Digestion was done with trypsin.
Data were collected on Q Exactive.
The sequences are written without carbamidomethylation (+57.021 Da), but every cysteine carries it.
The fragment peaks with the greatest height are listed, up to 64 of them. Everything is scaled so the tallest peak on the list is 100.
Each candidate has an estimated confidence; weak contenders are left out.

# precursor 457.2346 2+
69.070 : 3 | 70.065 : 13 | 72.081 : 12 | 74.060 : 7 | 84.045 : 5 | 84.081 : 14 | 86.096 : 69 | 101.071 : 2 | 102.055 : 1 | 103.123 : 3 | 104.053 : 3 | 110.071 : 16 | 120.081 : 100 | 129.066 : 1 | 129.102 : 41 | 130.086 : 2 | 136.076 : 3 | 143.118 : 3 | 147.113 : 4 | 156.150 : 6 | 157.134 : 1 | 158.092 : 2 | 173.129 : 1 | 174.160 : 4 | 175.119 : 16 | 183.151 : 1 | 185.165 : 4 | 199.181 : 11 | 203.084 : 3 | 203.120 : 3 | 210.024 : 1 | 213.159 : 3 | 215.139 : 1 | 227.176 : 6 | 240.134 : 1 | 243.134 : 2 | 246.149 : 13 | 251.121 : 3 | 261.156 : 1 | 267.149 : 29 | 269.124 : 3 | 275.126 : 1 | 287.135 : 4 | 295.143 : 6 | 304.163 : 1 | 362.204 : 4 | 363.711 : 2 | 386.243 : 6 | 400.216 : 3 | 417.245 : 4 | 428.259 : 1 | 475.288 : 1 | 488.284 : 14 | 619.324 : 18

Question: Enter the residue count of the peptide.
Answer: Residue count: 7.

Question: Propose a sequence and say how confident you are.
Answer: FFMAIER
Estimated confidence: secure

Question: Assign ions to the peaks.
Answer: 175.119 = y1, 304.163 = y2, 417.245 = y3, 488.284 = y4, 619.324 = y5, 295.143 = b2, 158.092 = y1-NH3, 287.135 = y2-NH3, 400.216 = y3-NH3, 267.149 = a2, 203.084 = internal MA, 215.139 = internal IE-CO, 243.134 = internal IE, 84.045 = immonium E-H2O, 86.096 = immonium L/I, 102.055 = immonium E, 104.053 = immonium M, 120.081 = immonium F

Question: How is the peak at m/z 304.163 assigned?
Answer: The peak at m/z 304.163 belongs to y2, i.e. the last 2 residues (ER), charge 1+.